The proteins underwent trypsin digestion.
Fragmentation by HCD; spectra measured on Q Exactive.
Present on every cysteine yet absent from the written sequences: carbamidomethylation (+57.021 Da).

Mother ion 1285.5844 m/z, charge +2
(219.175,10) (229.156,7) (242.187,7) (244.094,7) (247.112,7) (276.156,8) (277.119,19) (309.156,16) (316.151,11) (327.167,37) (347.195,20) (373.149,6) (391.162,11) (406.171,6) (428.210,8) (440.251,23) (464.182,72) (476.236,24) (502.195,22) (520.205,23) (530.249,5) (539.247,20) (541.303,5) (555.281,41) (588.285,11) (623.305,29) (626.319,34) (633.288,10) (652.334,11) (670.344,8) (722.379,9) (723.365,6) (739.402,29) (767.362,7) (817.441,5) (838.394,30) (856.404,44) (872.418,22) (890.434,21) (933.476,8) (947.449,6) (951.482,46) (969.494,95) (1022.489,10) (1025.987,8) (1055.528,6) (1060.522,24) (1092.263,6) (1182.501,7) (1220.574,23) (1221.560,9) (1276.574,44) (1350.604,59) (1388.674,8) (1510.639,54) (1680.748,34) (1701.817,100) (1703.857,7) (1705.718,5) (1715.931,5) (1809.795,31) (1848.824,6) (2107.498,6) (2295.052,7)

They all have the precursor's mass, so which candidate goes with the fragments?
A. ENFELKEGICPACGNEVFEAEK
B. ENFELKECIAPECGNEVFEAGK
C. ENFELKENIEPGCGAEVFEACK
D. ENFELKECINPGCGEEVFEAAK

The answer is ENFELKEGICPACGNEVFEAEK, option A.

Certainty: high, 99%
Fragment ions:
  1350.60 y12
  1510.64 y13
  1276.57 prec-H2O++
  1680.75 y15
  1809.80 y16
  623.31 y5
  476.24 y4
  1060.52 b9
  520.21 b4
  1220.57 b10
  872.42 b7-H2O
  502.20 b4-H2O
  890.43 b7
  347.20 y3
  277.12 internal-FE
  391.16 b3
  1022.49 y9
  633.29 b5
  722.38 y6
  1388.67 b12
  276.16 y2
  1025.99 y18++
  242.19 internal-LK
  1182.50 y10
  2295.05 b20
  244.09 b2
  1848.82 b16
  947.45 b8
  373.15 b3-H2O